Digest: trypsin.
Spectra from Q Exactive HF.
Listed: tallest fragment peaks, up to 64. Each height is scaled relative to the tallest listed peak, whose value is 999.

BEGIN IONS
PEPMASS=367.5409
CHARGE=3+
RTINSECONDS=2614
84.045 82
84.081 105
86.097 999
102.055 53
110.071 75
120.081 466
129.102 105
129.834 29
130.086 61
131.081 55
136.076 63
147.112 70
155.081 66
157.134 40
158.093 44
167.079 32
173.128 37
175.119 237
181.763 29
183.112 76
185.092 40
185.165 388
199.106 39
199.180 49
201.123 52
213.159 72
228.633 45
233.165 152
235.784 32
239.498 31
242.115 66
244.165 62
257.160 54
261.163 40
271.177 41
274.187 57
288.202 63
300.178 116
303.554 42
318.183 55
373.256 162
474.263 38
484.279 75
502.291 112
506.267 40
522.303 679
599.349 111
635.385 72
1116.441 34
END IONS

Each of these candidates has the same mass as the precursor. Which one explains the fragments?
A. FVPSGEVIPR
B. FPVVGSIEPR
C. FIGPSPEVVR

Answer: C

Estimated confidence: 0.99
Fragment assignments: 84.045: imm(E-H2O); 86.097: imm(L/I); 102.055: imm(E); 120.081: imm(F); 155.081: int(GP); 158.093: y1-NH3; 167.079: int(PS-H2O); 175.119: y1; 185.092: int(PS); 233.165: a2; 242.115: int(GPS); 257.160: y2-NH3; 261.163: b2; 274.187: y2; 300.178: y5++; 318.183: b3; 373.256: y3; 484.279: y4-H2O; 502.291: y4; 599.349: y5